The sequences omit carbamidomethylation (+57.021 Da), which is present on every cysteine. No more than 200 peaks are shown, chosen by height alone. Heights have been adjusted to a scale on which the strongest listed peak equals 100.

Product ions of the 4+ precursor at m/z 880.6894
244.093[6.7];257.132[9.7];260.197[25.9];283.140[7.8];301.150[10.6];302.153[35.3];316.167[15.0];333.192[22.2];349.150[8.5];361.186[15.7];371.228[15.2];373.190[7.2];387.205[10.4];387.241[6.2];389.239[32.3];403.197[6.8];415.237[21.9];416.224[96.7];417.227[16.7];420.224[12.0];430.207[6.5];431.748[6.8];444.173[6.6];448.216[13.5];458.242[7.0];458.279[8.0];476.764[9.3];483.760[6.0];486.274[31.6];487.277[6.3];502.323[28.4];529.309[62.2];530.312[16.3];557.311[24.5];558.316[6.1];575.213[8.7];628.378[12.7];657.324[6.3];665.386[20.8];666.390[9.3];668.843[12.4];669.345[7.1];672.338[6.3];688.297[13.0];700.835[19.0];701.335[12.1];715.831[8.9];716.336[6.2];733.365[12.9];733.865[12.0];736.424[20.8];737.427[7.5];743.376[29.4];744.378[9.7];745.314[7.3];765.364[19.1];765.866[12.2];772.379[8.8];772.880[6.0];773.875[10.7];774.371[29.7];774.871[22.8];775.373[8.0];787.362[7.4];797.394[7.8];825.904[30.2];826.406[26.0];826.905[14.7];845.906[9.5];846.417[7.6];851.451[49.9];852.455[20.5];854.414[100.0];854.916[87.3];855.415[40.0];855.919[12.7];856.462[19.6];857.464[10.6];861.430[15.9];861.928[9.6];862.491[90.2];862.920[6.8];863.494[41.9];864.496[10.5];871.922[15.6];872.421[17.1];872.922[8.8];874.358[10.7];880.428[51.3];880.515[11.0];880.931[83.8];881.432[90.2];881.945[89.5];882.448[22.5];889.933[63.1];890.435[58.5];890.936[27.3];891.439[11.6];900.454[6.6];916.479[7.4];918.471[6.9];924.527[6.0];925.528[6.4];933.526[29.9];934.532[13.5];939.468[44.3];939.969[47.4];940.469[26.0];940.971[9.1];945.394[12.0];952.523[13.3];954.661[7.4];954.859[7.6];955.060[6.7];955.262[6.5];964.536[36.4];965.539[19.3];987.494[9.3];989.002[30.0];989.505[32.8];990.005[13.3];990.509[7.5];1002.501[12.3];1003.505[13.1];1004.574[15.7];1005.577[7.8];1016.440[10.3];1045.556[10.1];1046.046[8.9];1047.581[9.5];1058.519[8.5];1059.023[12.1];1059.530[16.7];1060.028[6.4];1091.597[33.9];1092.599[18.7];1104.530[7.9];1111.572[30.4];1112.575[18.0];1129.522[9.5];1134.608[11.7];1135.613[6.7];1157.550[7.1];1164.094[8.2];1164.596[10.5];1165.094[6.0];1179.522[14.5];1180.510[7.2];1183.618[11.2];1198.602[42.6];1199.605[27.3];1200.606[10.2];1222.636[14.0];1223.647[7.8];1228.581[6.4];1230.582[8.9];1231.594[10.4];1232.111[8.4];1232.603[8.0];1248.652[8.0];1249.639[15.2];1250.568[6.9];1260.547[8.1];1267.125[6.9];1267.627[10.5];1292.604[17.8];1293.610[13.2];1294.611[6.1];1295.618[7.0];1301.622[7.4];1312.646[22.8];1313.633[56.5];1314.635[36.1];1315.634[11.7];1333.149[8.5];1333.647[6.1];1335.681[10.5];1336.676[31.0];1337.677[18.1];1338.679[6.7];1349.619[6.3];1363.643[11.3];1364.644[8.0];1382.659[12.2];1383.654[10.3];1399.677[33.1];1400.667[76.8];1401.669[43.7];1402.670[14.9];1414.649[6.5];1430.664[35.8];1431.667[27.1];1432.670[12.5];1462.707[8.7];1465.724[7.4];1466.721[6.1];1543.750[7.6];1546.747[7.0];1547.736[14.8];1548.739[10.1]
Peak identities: y(4) at 416.224, y(5) +L at 529.309, y(6) +V at 628.378, y(8) +PH at 862.491, y(8) 2+ at 431.748, y(9) +A at 933.526, y(11) +SA at 1091.597, y(12) +M at 1222.636, y(13) +N at 1336.676, y(13) 2+ at 668.843, y(14) +E at 1465.724, y(14) 2+ at 733.365, y(15) 2+ +Q at 797.394, y(16) 2+ +G at 825.904, y(17) 2+ +G at 854.414, y(18) 2+ +A at 889.933, y(19) 2+ +V at 939.468, y(20) 2+ +V at 989.002, y(26) 2+ at 1267.125, b(3) +AVM at 302.153, b(4) +L at 415.237, b(5) +A at 486.274, b(6) +A at 557.311, b(7) +N[Deamidated] at 672.338, b(8) +A at 743.376, b(9) +I at 856.462, b(10) +M at 987.494, b(13) +AGD at 1230.582, b(14) +A at 1301.622, b(15) +E at 1430.664, b(16) +I at 1543.750, y(17)-NH3 2+ at 845.906, a(4) at 387.241, a(5) at 458.279, a(15) at 1402.670, EN internal at 244.093, MLA internal at 316.167, IMAG internal at 373.190, MLAA internal at 387.205, y(4) isotope at 417.227, b(5) isotope at 487.277, y(5) isotope at 530.312, b(6) isotope at 558.316, y(13) 2+ isotope at 669.345, y(14) 2+ isotope at 733.865, b(8) isotope at 744.378, y(16) 2+ isotope at 826.406, y(16) 2+ 2nd isotope at 826.905, y(17) 2+ isotope at 854.916, y(17) 2+ 2nd isotope at 855.415, y(17) 2+ 3rd isotope at 855.919, b(9) isotope at 857.464, y(8) isotope at 863.494, y(8) 2nd isotope at 864.496, y(18) 2+ isotope at 890.435, y(18) 2+ 2nd isotope at 890.936, y(18) 2+ 3rd isotope at 891.439, y(9) isotope at 934.532, y(19) 2+ isotope at 939.969, y(19) 2+ 2nd isotope at 940.469, y(19) 2+ 3rd isotope at 940.971, y(20) 2+ isotope at 989.505, y(20) 2+ 2nd isotope at 990.005, y(20) 2+ 3rd isotope at 990.509, y(11) isotope at 1092.599, y(12) isotope at 1223.647, b(13) isotope at 1231.594, b(13) 2nd isotope at 1232.603, y(26) 2+ isotope at 1267.627, y(13) isotope at 1337.677, y(13) 2nd isotope at 1338.679, b(15) isotope at 1431.667, b(15) 2nd isotope at 1432.670, y(14) isotope at 1466.721
Assignment: AVMLAAN[Deamidated]AIMAGDAEIVVAGGQENMSAAPHVLPGSR, probability 95%
PTMs: deamidation on N7
Calculated monoisotopic mass: 3518.7320 Da
Precursor error: -1.0 ppm
Backbone bonds with an ion: 26 of 35
Source protein: Acetyl-CoA acetyltransferase (phaA, P14611)
Precursor neutral mass: 3518.728 Da
Order taken from the database: A1-M3, A11-D13, S26-A27, P29-H30, P33-R36

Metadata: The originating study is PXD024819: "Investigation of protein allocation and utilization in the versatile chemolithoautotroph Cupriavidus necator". Organism(s): Cupriavidus necator H16. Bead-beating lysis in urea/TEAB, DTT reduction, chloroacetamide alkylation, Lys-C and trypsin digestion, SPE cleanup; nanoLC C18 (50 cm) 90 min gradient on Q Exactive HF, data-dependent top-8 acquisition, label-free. Conditions of this sample: strain: H16 (DSM 428); genome: GCA_000009285.2; material: whole cells; setting: chemostat steady state; medium: minimal medium, ammonium limitation (fructose carbon source); dilution rate: 0.20 per hour. Digestion was done with trypsin. How were the spectra acquired? On Q Exactive HF, using HCD.